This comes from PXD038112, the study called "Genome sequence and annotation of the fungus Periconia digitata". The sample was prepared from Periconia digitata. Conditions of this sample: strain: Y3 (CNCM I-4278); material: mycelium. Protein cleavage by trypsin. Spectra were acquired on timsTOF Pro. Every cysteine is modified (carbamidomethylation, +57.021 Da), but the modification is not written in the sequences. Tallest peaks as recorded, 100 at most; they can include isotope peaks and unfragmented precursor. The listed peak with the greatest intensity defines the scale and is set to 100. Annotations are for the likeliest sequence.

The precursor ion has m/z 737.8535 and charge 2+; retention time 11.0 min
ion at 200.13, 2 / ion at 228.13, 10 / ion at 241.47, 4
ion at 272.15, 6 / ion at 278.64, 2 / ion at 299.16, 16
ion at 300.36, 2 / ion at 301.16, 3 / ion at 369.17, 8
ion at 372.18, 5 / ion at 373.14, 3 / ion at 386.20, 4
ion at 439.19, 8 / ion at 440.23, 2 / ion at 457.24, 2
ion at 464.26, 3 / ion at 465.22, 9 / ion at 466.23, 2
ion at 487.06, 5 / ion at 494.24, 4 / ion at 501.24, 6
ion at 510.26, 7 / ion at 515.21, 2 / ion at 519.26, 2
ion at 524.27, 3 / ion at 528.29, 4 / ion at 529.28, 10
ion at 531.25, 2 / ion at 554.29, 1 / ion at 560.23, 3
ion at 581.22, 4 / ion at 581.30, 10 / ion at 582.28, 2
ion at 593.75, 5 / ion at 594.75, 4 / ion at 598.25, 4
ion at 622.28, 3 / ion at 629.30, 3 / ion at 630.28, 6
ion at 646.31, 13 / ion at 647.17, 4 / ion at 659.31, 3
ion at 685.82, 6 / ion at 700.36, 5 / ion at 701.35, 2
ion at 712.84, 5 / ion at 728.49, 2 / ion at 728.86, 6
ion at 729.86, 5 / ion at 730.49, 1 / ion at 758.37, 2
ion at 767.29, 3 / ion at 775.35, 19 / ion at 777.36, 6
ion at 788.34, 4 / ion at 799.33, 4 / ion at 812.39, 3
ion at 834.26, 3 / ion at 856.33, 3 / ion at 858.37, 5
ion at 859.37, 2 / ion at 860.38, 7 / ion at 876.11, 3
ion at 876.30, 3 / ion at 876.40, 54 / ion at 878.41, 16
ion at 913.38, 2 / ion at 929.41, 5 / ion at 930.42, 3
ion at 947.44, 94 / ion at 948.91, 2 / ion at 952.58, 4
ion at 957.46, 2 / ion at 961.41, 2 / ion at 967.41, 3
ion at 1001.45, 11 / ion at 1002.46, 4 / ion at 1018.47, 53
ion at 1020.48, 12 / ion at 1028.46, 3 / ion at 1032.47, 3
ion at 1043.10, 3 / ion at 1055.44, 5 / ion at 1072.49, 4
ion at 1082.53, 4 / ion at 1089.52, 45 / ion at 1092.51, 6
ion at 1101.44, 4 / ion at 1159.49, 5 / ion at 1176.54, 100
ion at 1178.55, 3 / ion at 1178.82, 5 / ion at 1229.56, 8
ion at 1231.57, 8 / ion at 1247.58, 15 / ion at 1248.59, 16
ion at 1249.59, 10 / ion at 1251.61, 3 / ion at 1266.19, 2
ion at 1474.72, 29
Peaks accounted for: 228.13 = b2, 369.17 = b4-NH3, 372.18 = y3-NH3, 386.20 = b4, 457.24 = b5, 465.22 = y8-H2O++, 510.26 = b6-H2O, 581.30 = b7-H2O, 646.31 = y5, 700.36 = b8, 728.86 = precursor-H2O++, 775.35 = y6, 876.40 = y7, 947.44 = y8, 957.46 = b10, 1001.45 = y9-NH3, 1002.46 = y9-NH3 isotope, 1018.47 = y9, 1072.49 = y10-NH3, 1089.52 = y10, 1176.54 = y11, 1229.56 = y12-H2O, 1247.58 = y12, 1248.59 = y12 isotope, 1249.59 = y12 2nd isotope
First choice: NLASAAATEQEQNK
Estimated probability: 99%
Precursor mass error: -9.1 ppm
Intensity explained: 61%
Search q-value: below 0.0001
Protein: Structural maintenance of chromosomes protein (PDIGIT_LOCUS10578, A0A9W4UMA0)
Protein positions: 408-421
Residues the ladder does not order: N1-L2, E11-K14